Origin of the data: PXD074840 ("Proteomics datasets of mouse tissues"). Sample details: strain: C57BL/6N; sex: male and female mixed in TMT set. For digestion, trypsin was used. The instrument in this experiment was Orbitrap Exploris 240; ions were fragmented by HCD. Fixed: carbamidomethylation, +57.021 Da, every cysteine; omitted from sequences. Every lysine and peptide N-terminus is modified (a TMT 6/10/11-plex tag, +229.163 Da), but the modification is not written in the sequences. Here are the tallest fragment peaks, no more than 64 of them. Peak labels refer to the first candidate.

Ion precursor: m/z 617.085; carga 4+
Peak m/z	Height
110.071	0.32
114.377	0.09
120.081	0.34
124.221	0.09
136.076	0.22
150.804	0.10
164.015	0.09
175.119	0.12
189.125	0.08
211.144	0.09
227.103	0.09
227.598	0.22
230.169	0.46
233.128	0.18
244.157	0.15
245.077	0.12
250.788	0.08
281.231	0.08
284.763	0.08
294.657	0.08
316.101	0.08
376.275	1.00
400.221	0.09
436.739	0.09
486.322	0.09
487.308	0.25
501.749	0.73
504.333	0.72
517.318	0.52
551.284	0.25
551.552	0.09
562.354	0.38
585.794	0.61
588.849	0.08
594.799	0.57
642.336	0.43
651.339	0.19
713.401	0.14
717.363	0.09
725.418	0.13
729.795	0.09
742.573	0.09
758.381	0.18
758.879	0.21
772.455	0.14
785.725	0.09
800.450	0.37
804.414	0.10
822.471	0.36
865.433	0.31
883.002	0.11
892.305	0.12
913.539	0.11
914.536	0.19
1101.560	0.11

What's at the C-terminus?
Lysine, written K.

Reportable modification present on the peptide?
No reportable modification.

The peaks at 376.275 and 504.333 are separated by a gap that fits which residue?
gap=128.058; residue=glutamine (Q); residue mass=128.059

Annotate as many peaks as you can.
376.28 = y1 +K, 504.33 = y2 +Q, 865.43 = b5, 501.75 = b6^2 +H, 1101.56 = b7 +V, 551.28 = b7^2, 594.80 = b8^2 +S, 651.34 = b9^2 +L, 486.32 = y2-H2O, 487.31 = y2-NH3, 244.16 = y2-NH3^2, 585.79 = b8-H2O^2, 642.34 = b9-H2O^2, 758.38 = b11-H2O^2, 110.07 = imm(H), 120.08 = imm(F), 230.17 = whole tag, 758.88 = b11-H2O^2 isotope

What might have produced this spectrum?
LDMFEHVSLMTLDSLQK (confidence 99%)

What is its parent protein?
Leukotriene-B4 omega-hydroxylase 3 (Cyp4f14, Q9EP75), residues 189 to 205.

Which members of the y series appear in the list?
y1 and y2.

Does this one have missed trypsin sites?
Count: 0.

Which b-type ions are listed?
b5, b6, b7, b8 and b9.